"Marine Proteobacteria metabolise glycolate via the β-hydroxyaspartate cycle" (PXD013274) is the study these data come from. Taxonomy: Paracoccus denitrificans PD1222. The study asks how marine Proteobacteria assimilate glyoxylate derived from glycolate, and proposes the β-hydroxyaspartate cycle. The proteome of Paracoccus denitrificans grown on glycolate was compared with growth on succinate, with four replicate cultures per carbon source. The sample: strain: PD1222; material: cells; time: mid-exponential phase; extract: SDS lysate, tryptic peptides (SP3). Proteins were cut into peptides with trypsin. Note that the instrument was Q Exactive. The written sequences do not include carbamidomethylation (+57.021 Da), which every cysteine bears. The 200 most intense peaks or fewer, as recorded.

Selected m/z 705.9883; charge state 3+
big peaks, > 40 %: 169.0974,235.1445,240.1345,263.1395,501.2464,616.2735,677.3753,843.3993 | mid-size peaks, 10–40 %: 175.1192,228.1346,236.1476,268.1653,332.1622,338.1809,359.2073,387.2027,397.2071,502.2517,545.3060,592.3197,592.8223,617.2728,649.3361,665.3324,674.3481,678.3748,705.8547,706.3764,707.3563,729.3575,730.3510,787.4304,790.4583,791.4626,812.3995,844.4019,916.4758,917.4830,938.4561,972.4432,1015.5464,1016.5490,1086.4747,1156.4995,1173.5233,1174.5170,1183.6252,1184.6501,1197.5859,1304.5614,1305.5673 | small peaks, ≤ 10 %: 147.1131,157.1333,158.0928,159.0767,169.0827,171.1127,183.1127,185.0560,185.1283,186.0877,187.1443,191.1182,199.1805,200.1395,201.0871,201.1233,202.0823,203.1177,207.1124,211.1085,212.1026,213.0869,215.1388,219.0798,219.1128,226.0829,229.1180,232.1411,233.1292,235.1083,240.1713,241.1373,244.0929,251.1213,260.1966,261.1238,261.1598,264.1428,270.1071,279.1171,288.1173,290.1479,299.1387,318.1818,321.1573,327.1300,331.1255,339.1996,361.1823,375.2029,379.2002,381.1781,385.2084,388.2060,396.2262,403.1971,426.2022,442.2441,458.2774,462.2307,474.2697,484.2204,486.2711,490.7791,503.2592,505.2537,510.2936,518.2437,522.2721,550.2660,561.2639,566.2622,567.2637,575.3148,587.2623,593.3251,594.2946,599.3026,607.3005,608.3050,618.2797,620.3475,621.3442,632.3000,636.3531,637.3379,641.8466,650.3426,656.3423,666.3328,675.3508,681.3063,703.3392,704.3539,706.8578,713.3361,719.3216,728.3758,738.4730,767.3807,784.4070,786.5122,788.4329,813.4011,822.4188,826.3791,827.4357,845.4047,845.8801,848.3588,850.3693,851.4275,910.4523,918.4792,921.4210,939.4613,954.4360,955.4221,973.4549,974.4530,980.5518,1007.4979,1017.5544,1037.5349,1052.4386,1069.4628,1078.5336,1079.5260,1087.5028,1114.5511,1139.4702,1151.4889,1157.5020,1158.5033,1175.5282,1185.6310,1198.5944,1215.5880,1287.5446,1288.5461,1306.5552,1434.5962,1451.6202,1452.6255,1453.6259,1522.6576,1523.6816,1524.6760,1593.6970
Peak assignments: 175.1192 y1 +R, 338.1809 y2 +Y, 501.2464 y3 +Y, 616.2735 y4 +D, 729.3575 y5 +L, 843.3993 y6 +N, 972.4432 y7 +E, 1173.5233 y9 +SN, 587.2623 y9^2, 1304.5614 y10 +M, 1451.6202 y11 +F, 1522.6576 y12 +A, 1593.6970 y13 +A, 845.8801 y14^2 +P, 263.1395 b2 +VY, 426.2022 b3 +Y, 594.2946 b5 +PA, 665.3324 b6 +A, 812.3995 b7 +F, 158.0928 y1-NH3, 321.1573 y2-NH3, 484.2204 y3-NH3, 826.3791 y6-NH3, 954.4360 y7-H2O, 955.4221 y7-NH3, 1069.4628 y8-NH3, 1156.4995 y9-NH3, 1287.5446 y10-NH3, 1434.5962 y11-NH3, 235.1445 a2, 637.3379 a6, 784.4070 a7, 169.0974 int. PA, 191.1182 int. AF-CO, 201.1233 int. LD-CO, 202.0823 int. SN, 219.0798 int. MS, 219.1128 int. AF, 226.0829 int. NE-H2O, 229.1180 int. LD, 233.1292 int. YP-CO, 240.1345 int. PAA, 244.0929 int. NE, 251.1213 int. FM-CO, 261.1238 int. YP, 279.1171 int. FM, 331.1255 int. SNE, 332.1622 int. YPA, 387.2027 int. PAAF, 403.1971 int. YPAA, 518.2437 int. PAAFM, 236.1476 a2 isotope, 241.1373 int. PAA isotope, 264.1428 b2 isotope, 388.2060 int. PAAF isotope, 502.2517 y3 isotope, 503.2592 y3 2nd isotope, 617.2728 y4 isotope, 618.2797 y4 2nd isotope, 666.3328 b6 isotope, 813.4011 b7 isotope, 844.4019 y6 isotope, 845.4047 y6 2nd isotope, 973.4549 y7 isotope, 974.4530 y7 2nd isotope, 1157.5020 y9-NH3 isotope, 1158.5033 y9-NH3 2nd isotope, 1174.5170 y9 isotope, 1175.5282 y9 2nd isotope, 1288.5461 y10-NH3 isotope, 1305.5673 y10 isotope, 1452.6255 y11 isotope, 1453.6259 y11 2nd isotope
Peptide: VYYPAAFMSNENLDYYR
Reliability: 99%
Close rivals: none close
Calculated monoisotopic mass: 2114.9408 Da | Organism: Paracoccus denitrificans | Neutral mass: 2114.943 Da
Probably mixed in: LNPAVEIEALADR/2 at m/z 705.88, with 228.1346 b2, 290.1479 y2, 361.1823 y3, 396.2262 b4, 474.2697 y4, 545.3060 y5, 674.3481 y6, 787.4304 y7, 916.4758 y8, 1015.5464 y9, 1183.6252 y11